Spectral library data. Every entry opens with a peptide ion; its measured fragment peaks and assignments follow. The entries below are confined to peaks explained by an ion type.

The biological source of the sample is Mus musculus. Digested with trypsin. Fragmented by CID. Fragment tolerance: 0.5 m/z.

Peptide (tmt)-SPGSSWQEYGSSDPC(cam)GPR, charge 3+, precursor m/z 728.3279
293.67 <10>(y5++) 317.18 <41>(b1+)
329.15 <13>(y3+) 548.29 <22>(y10++)
586.16 <97>(y5+) 587.18 <31>(y5+ isotope)
612.78 <16>(y11++) 626.47 <100>(b9++)
645.27 <19>(b5+) 654.65 <64>(b10++)
698.53 <87>(b11++) 701.08 <66>(y6+)
722.36 <22>(precursor-H2O+++) 788.09 <36>(y7+)
789.09 <16>(y7+ isotope) 790.22 <31>(b13-H2O++)
799.58 <40>(b13++) 831.21 <20>(b6+)
875.11 <26>(y8+) 876.13 <13>(y8+ isotope)
928.18 <20>(b15++) 932.11 <54>(y9+)
933.12 <29>(y9+ isotope) 959.21 <17>(b7+)
1088.26 <34>(b8+) 1251.36 <11>(b9+)
ID confidence: near certain, 99%

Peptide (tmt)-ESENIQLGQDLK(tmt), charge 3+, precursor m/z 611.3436
366.70 <11>(y4++) 376.17 <68>(y1+)
377.21 <12>(y1+ isotope) 451.67 <33>(y6++)
465.62 <27>(b6++) 489.25 <34>(y2+)
522.26 <85>(b7++) 550.81 <45>(b8++)
604.02 <37>(y3+) 672.23 <67>(b10++)
728.75 <100>(b11++) 732.13 <14>(y4+)
789.13 <35>(y5+) 802.16 <18>(b5+)
930.24 <33>(b6+) 931.28 <10>(b6+ isotope)
1043.23 <10>(b7+) 1100.27 <11>(b8+)
ID confidence: near certain, 99%

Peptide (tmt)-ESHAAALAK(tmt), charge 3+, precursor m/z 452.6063
292.17 <6>(b3++) 327.74 <16>(b4++)
363.14 <28>(b5++) 376.36 <22>(y1+)
398.76 <100>(b6++) 447.00 <47>(y2+)
448.14 <6>(y2+ isotope) 490.78 <23>(b8++)
560.22 <17>(y3+) 561.25 <3>(y3+ isotope)
583.05 <2>(b3+) 631.25 <10>(y4+)
632.24 <2>(y4+ isotope) 702.27 <5>(y5+)
ID confidence: near certain, 99%

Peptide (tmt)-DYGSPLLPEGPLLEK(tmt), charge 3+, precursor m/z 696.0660
376.15 <14>(y1+) 414.69 <9>(y5++)
443.40 <6>(y6++) 488.18 <12>(b7++ or y2-NH3+)
505.21 <31>(y2+) 506.18 <7>(y2+ isotope)
556.51 <100>(y8++) 618.25 <8>(y3+)
629.63 <5>(b10++) 652.08 <3>(b4+)
678.47 <3>(b11++) 734.98 <13>(b12++)
791.64 <57>(b13++) 828.29 <9>(y5+)
829.27 <6>(y5+ isotope) 856.16 <10>(b14++)
862.19 <9>(b6+) 863.23 <5>(b6+ isotope)
975.35 <47>(b7+) 976.34 <26>(b7+ isotope)
1111.40 <11>(y8+) 1112.40 <9>(y8+ isotope)
1258.34 <3>(b10+)
ID confidence: near certain, 99%